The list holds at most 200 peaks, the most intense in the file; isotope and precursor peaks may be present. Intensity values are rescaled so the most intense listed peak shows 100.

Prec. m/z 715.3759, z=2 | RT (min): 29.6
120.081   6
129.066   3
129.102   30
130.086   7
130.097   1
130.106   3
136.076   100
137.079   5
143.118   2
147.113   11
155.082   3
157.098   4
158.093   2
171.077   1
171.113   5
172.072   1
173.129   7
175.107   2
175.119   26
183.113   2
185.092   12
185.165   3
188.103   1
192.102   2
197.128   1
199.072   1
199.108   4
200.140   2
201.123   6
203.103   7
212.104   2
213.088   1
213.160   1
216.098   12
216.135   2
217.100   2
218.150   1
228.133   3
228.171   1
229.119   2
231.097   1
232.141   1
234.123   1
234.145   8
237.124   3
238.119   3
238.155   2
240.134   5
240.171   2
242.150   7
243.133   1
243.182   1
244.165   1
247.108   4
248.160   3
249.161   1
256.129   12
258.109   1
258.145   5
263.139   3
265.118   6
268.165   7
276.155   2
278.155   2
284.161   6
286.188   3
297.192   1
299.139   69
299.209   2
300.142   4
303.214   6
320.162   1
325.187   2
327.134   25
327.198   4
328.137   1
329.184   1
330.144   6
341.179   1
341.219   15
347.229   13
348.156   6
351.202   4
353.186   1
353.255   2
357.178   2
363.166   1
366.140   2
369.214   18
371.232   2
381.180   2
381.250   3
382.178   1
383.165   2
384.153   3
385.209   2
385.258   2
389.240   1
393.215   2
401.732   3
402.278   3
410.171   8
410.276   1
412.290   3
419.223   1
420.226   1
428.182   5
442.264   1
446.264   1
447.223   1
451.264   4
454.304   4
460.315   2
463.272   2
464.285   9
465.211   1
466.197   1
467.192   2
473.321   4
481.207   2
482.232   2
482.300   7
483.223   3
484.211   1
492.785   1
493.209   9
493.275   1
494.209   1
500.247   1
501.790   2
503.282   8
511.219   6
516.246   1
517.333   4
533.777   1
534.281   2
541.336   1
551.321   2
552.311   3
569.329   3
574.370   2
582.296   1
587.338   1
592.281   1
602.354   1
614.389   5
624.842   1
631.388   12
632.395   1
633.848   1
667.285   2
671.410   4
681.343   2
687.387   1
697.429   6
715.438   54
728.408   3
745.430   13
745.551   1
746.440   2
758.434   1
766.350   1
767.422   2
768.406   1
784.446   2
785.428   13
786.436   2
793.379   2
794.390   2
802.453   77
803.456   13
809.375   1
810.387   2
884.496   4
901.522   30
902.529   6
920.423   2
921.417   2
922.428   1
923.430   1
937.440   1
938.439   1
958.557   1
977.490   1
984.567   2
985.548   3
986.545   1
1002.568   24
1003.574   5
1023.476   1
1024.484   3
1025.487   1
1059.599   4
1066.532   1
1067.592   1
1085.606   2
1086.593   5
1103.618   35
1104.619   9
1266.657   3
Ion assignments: 136.076 [imm(Y)], 802.453 [y8+], 299.139 [a2+], 1103.618 [y11+], 901.522 [y9+], 129.102 [internal VG-CO], 175.119 [y1+], 327.134 [b2+], 1002.568 [y10+], 785.428 [y8-NH3+], 803.456 [y8+ isotope], 745.430 [y7+], 185.092 [internal TT-H2O], 631.388 [y6+], 1104.619 [y11+ isotope], 410.171 [b3-H2O+], 173.129 [internal TV-CO], 203.103 [internal TT], 265.118 [internal YT], 511.219 [b4-H2O+], 303.214 [y2+], 201.123 [internal TV], 902.529 [y9+ isotope], 330.144 [internal GNGT], 258.145 [internal TVG], 428.182 [b3+], 137.079 [imm(Y) isotope], 1086.593 [y11-NH3+], 1003.574 [y10+ isotope], 240.134 [internal TVG-H2O], 171.113 [internal AV], 884.496 [y9-NH3+], 300.142 [a2+ isotope], 247.108 [internal YT-H2O], 451.264 [y9++], 473.321 [y4+], 157.098 [internal VG], 402.278 [y3+], 552.311 [y11++], 401.732 [y8++], 237.124 [internal YT-CO], 728.408 [y7-NH3+], 130.106 [internal VG-CO isotope], 286.188 [y2-NH3+], 985.548 [y10-NH3+], 574.370 [y5+], 784.446 [y8-H2O+], 175.107 [internal TT-CO], 183.113 [internal TV-H2O], 746.440 [y7+ isotope], 143.118 [internal AV-CO], 299.209 [internal AVK], 501.790 [y10++], 393.215 [y8-NH3++], 984.567 [y10-H2O+], 385.258 [y3-NH3+], 786.436 [y8-NH3+ isotope], 1085.606 [y11-H2O+], 158.093 [y1-NH3+], 328.137 [b2+ isotope], 624.842 [y12-H2O++], 442.264 [y9-H2O++], 172.072 [internal GN], 633.848 [y12++], 492.785 [y10-H2O++], 228.171 [internal VK], 632.395 [y6+ isotope], 493.275 [y10-NH3++], 329.184 [internal GTAV], 986.545 [y10-NH3+ isotope]
Possible peptides:
1. YYTTVGNGTAVKR | confident
Elemental formula: C63H100N18O20
Theoretical neutral mass: 1428.7361 Da
Mass error: +0.8 ppm
Cleavages seen: 12 of 12
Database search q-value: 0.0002
Protein: Glycine reductase complex selenoprotein GrdB2 (grdB-2, Q73KU8)
Protein's organism: Treponema denticola
Neutral mass: 1428.737 Da
Residues whose order the peaks leave open: none

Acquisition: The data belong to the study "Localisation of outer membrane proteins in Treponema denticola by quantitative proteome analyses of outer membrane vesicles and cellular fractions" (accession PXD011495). The analysed material came from Treponema denticola ATCC 35405. Experimental condition: strain: ATCC 35405. Proteins were digested with trypsin. Run on Q Exactive.